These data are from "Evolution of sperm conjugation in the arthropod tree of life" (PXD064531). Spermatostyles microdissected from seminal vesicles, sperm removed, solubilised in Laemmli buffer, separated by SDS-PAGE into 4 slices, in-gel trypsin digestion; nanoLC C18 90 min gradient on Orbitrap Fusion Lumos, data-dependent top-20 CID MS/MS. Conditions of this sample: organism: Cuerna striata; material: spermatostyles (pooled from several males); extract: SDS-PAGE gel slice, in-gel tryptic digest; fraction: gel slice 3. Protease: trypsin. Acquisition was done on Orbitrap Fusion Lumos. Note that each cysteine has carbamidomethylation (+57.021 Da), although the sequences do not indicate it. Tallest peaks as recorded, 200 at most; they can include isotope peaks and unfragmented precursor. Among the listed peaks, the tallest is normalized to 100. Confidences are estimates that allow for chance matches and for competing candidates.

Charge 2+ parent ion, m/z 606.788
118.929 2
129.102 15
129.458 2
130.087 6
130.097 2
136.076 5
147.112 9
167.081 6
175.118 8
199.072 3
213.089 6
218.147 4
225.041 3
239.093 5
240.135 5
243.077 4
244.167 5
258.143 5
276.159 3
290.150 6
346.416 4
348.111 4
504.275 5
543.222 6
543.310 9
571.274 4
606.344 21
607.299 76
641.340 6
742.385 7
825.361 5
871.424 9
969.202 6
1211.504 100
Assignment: [Gln->pyro-Glu]-QMVETHTQQK (confidence 99%)
Formula: C50H81N15O18S
Calculated mass: 1211.5605 Da
Explained intensity: 18%
Order not fixed by the main ion series: Q1-M2, T7-Q9
Fragment ions: 129.102 y1-H2O, 130.087 y1-NH3, 147.112 y1, 243.077 b2, 258.143 y2-NH3, 504.275 y4, 641.340 y5, 742.385 y6, 871.424 y7